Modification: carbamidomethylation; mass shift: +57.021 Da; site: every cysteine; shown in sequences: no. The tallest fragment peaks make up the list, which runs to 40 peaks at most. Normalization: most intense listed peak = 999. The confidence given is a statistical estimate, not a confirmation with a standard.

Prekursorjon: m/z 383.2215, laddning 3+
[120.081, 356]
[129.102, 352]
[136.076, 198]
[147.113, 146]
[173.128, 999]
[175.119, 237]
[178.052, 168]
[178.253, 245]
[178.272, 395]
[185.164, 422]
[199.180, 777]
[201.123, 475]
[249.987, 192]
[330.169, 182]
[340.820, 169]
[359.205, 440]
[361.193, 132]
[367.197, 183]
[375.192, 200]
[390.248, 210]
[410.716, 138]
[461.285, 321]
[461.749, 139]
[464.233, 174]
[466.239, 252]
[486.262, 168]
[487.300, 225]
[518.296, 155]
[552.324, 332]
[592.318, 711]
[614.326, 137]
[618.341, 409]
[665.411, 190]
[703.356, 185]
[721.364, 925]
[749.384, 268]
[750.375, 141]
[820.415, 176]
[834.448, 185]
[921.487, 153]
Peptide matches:
#1 ILSLEMASRK: very high
Chemical formula: C49H90N14O15S; Calculated mass: 1146.6431 Da; Precursor error: -0.4 ppm; Matched intensity: 36%; Protein match: Small ribosomal subunit protein uS15m (Mrps15, Q9DC71); Location: 93-102; Measured neutral mass: 1146.643 Da; Order taken from the database: S8-R9
Identified fragments: 129.102 y1-H2O | 147.113 y1 | 199.180 a2 | 330.169 SLE internal | 361.193 y6++ | 390.248 y3 | 461.285 y4 | 592.318 y5 | 703.356 y6-H2O | 721.364 y6 | 834.448 y7 | 921.487 y8
Probable second peptide in the scan: LIVAMMKPSR (3+), giving 175.119 y1 | 359.205 y3 | 487.300 y4 | 618.341 y5 | 749.384 y6 | 820.415 y7

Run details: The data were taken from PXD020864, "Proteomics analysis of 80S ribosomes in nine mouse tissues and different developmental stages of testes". In terms of species, the sample is from Mus musculus. Experimental condition: material: kidney; time: adult; extract: 80S ribosome (monosome) proteins. The digesting enzyme was trypsin. Mass spectrometer Orbitrap Fusion Lumos, fragmentation HCD.